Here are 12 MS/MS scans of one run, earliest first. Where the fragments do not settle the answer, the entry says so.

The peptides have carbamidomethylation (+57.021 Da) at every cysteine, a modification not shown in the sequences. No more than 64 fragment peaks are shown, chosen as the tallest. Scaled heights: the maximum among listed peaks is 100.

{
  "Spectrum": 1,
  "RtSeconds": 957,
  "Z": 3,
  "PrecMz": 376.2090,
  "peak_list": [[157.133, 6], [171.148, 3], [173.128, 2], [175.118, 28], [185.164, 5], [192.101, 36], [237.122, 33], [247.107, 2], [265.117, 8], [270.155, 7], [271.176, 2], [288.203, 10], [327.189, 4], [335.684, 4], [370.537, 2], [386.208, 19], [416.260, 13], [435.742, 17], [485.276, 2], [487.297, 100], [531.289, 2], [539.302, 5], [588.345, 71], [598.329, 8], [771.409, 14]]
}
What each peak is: none
Shortlist: not identified

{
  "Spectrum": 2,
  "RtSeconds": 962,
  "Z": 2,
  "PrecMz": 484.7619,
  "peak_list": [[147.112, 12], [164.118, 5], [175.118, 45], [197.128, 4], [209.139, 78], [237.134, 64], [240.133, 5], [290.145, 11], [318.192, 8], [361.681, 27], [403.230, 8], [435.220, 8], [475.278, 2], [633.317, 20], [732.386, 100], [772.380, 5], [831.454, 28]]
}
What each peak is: 175.118 -> y1 | 209.139 -> a2 | 237.134 -> b2 | 290.145 -> y2 | 318.192 -> b3-H2O | 403.230 -> y3 | 633.317 -> y5 | 732.386 -> y6 | 831.454 -> y7
Shortlist: {"HVVTEIDR": "highly likely"}
Mods: none | Chemical formula: C41H69N13O14 | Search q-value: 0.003

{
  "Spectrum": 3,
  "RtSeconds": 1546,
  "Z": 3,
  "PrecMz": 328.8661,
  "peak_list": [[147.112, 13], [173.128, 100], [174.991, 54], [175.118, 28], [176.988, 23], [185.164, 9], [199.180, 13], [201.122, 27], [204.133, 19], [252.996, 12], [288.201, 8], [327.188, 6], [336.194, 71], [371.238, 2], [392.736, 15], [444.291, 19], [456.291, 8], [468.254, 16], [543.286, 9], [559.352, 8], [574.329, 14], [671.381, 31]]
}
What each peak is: 147.112 -> y1 | 173.128 -> a2 | 201.122 -> b2 | 204.133 -> y2 | 327.188 -> y6-H2O^2 | 336.194 -> y6^2 | 392.736 -> y7^2 | 468.254 -> int. PVRD | 574.329 -> y5 | 671.381 -> y6
Shortlist: {"SLLPVRDGK": "highly likely"}
Mods: none | Chemical formula: C43H77N13O13 | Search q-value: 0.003

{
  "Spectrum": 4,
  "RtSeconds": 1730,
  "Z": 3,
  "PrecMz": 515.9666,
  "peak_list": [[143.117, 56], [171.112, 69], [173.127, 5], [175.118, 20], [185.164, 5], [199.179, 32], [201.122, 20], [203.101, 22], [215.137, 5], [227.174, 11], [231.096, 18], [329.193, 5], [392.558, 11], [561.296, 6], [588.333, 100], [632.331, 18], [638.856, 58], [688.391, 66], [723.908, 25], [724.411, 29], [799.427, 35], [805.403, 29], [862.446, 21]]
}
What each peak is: 143.117 -> a2 | 171.112 -> b2 | 173.127 -> int. VT-CO | 175.118 -> y1 | 201.122 -> int. VT | 329.193 -> y3 | 588.333 -> y12^2 | 638.856 -> y13^2 | 688.391 -> y14^2 | 723.908 -> y15^2 | 724.411 -> y15^2 isotope
Shortlist: {"VAVTPPSRGGVVPGPR": "highly likely"}
Mods: none | Chemical formula: C68H116N22O19 | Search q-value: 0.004

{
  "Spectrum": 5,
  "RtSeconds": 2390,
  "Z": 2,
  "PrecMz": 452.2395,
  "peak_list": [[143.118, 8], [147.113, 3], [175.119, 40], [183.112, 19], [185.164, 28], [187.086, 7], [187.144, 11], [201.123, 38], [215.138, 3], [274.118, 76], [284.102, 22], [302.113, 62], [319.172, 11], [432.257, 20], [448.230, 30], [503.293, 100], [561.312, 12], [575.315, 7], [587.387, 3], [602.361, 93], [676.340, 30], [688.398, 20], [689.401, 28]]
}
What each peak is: 175.119 -> y1 | 183.112 -> int. LS-H2O | 201.123 -> int. LS | 274.118 -> a2 | 284.102 -> b2-H2O | 302.113 -> b2 | 319.172 -> y3 | 432.257 -> y4 | 503.293 -> y5 | 602.361 -> y6
Shortlist: {"DWVALSGR": "highly likely"}
Mods: none | Chemical formula: C40H62N12O12 | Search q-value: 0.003

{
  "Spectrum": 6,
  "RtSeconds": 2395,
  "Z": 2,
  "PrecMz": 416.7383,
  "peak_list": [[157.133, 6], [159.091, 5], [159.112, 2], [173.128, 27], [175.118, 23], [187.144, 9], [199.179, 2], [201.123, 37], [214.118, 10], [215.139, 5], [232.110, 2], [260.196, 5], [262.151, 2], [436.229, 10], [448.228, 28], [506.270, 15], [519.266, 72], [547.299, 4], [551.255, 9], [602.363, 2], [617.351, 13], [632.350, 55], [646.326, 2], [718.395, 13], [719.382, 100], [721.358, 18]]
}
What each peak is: 159.091 -> imm. W | 173.128 -> a2 | 175.118 -> y1 | 201.123 -> b2 | 262.151 -> y2 | 448.228 -> y3 | 519.266 -> y4 | 632.350 -> y5 | 719.382 -> y6
Shortlist: {"ISIAWSR": "highly likely", "LSIAWSR": "less likely"}
The I/L forms fit the peaks equally well.
Mods: none | Chemical formula: C38H61N11O10 | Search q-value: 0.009

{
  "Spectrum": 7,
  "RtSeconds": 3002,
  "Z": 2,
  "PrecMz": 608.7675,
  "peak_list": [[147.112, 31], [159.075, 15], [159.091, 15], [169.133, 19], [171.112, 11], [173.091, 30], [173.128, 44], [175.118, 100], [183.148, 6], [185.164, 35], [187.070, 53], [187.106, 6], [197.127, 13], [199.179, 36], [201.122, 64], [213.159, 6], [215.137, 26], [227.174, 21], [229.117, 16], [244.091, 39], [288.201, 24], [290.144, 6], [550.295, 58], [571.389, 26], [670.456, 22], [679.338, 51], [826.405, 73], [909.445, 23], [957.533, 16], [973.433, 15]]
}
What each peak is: 175.118 -> y1 | 244.091 -> b2 | 290.144 -> y2 | 550.295 -> y4 | 679.338 -> y5 | 826.405 -> y6 | 909.445 -> y7-CH4SO | 973.433 -> y7
Shortlist: {"DQM(ox)FEFLDR": "highly likely"}
Mods: oxidation on M3 | Chemical formula: C53H77N13O18S | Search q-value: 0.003

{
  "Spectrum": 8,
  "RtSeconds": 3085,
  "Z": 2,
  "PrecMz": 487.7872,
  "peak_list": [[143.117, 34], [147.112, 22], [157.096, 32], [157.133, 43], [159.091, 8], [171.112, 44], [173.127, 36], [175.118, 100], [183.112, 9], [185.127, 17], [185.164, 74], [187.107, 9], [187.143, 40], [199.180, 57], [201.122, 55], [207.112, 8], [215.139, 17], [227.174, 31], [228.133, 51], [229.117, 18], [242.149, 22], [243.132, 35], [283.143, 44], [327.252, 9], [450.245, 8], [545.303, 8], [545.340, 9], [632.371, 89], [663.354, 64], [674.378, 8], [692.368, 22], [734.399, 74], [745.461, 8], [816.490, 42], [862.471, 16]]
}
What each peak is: none
Shortlist: unknown

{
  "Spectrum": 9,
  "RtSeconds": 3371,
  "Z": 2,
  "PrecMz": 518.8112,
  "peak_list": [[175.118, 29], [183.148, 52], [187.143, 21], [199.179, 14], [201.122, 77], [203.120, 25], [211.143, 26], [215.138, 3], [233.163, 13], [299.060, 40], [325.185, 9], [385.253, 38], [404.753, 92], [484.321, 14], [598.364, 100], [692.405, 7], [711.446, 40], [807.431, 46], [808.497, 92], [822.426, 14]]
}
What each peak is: 175.118 -> y1 | 183.148 -> int. LP-CO | 201.122 -> a2 | 211.143 -> int. LP | 325.185 -> int. PLN | 385.253 -> y3 | 404.753 -> y7^2 | 484.321 -> y4 | 598.364 -> y5 | 711.446 -> y6 | 808.497 -> y7
Shortlist: {"DLPLNVPLR": "almost certain"}
Mods: none | Chemical formula: C47H81N13O13 | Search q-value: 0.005

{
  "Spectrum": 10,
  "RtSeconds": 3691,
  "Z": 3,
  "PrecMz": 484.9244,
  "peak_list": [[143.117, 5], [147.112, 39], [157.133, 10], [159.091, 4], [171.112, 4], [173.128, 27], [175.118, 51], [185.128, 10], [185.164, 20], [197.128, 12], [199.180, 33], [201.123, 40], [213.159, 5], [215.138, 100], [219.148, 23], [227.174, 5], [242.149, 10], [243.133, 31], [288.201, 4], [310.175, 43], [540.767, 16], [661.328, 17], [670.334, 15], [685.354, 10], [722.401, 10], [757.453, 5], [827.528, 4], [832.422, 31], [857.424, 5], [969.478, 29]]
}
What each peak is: 147.112 -> y1 | 215.138 -> a2 | 242.149 -> int. IQ | 243.133 -> b2 | 310.175 -> y2 | 661.328 -> y10-H2O^2 | 670.334 -> y10^2 | 685.354 -> y5 | 832.422 -> y6 | 969.478 -> y7
Shortlist: {"LEIQHFFEVYK": "highly likely"}
Mods: none | Chemical formula: C71H101N15O18 | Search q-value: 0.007

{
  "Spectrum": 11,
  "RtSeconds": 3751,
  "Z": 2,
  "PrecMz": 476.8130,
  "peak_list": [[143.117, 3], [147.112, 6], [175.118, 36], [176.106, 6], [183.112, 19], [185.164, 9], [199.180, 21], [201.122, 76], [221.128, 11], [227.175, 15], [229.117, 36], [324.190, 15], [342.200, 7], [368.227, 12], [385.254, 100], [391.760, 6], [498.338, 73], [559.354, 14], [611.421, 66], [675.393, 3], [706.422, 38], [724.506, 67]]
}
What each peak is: 175.118 -> y1 | 199.180 -> int. LL-CO | 201.122 -> a2 | 227.175 -> int. LL | 229.117 -> b2 | 324.190 -> b3-H2O | 342.200 -> b3 | 368.227 -> y3-NH3 | 385.254 -> y3 | 498.338 -> y4 | 611.421 -> y5 | 724.506 -> y6
Shortlist: {"EVLLIPLR": "highly likely"}
Mods: none | Chemical formula: C45H81N11O11 | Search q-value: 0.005

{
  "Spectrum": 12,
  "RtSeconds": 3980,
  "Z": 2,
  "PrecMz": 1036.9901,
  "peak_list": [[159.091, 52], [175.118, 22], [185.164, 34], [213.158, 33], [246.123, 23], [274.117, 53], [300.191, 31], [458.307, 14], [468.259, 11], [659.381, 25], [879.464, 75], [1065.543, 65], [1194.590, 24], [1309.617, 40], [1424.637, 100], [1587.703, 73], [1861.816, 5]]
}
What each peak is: none
Shortlist: unknown

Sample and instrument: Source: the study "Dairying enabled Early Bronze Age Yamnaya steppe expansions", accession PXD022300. Recorded for this sample: organism: Homo sapiens; material: dental calculus (ancient). Peptides were produced with trypsin as the protease. Spectra were acquired on Q Exactive HF.